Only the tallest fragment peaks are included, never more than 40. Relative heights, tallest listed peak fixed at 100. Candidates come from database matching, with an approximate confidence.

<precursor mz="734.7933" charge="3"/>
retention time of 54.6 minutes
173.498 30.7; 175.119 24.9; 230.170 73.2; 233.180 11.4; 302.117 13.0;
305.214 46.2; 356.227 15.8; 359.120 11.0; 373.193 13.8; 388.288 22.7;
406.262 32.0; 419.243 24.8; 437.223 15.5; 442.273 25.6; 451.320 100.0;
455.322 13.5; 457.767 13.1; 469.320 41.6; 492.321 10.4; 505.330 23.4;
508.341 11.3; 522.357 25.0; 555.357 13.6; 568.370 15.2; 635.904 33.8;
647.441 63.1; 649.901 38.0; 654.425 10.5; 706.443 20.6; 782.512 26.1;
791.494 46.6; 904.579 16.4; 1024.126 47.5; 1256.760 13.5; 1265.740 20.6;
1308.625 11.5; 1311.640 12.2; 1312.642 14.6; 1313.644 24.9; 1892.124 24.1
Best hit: [TMTpro]-TVK[TMTpro]PTYIGSPVK[TMTpro] - very high, 99%
Formula: C84[13C]21H175N17[15N]6O26
Calculated mass: 2201.3605 Da
From protein: MAP7 domain-containing protein 2 (Map7d2, D4A4L4)
Observed mass: 2201.358 Da
Residues the ladder does not order: P4-T5, G8-S9, P10-V11
Identified fragments: [(305.214, "tag ion"), (406.262, "b1+"), (451.320, "y1+"), (469.320, "b3++"), (505.330, "b2+"), (568.370, "b5++"), (647.441, "y3+"), (649.901, "b6++"), (706.443, "b7++"), (791.494, "y5+"), (904.579, "y6+"), (1265.740, "y9+")]

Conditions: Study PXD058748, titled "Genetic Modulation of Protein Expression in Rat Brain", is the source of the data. Derived from Rattus norvegicus. Protein digestion was performed with trypsin. The mass spectrometer used was Orbitrap Fusion, with HCD as the fragmentation method.